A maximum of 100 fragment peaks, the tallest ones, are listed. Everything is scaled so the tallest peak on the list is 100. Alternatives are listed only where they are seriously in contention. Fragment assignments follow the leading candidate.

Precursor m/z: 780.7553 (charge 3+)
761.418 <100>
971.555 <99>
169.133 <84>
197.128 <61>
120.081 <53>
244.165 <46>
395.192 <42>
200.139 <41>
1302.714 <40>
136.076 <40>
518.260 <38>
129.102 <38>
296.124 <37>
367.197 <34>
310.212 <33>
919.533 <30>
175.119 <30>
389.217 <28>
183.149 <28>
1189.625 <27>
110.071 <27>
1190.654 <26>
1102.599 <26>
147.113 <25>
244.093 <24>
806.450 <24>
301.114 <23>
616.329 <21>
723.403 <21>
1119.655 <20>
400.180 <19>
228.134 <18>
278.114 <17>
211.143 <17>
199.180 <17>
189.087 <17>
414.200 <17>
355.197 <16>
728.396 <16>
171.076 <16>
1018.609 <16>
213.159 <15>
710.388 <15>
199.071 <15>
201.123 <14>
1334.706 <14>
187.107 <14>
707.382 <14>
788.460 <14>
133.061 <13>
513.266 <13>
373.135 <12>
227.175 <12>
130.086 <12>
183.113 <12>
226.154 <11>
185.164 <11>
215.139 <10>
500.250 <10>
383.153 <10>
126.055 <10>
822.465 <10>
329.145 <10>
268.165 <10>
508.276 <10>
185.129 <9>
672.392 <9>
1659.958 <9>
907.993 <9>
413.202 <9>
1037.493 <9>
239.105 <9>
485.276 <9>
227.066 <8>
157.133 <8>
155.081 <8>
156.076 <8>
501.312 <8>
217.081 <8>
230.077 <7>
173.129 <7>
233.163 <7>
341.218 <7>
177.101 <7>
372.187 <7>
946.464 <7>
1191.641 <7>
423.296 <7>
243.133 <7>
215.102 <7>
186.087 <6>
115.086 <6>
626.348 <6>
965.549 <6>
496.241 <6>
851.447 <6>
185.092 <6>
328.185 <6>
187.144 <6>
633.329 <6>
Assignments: 147.11 y1+; 244.17 y2+; 187.11 y3++; 761.42 y6+; 971.56 y8+; 1102.60 y9+; 1189.63 y10+; 1302.71 y11+; 851.45 y15++; 907.99 y16++; 217.08 b2+; 413.20 b4+; 129.10 y1-H2O+; 130.09 y1-NH3+; 226.15 y2-H2O+; 355.20 y3-H2O+; 199.07 b2-H2O+; 296.12 b3-H2O+; 395.19 b4-H2O+; 508.28 b5-H2O+; 189.09 a2+; 301.11 AND internal; 310.21 PVI internal; 328.19 DVL internal; 329.15 NDV internal; 389.22 PYK internal; 400.18 ANDV internal; 414.20 IAND internal; 423.30 PVII internal; 518.26 PYKE internal; 728.40 PIPYKE internal; 136.08 imm. Y
Leading candidate: ESPVIIANDVLSMPIPYKEPK
Posterior probability: 0.99
Mods: none; Formula: C107H174N24O32S; Calculated monoisotopic mass: 2339.2447 Da; Precursor mass error: -0.3 ppm; Intensity explained: 44%; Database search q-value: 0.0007; Source protein: SFRICE_020618 (SFRICE_020618, A0A2H1WGY8); Residues: 63-83

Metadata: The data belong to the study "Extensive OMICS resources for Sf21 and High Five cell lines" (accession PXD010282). The study covers Spodoptera frugiperda and Trichoplusia ni. Conditions of this sample: strain: Sf21; material: cells; extract: tryptic peptides, high pH reversed-phase prefractionated; method: MaxQuant Andromeda peak list, HCD FTMS. Digestion protease: trypsin. Processing: isotope clusters collapsed and converted to charge 1; other peaks left as measured.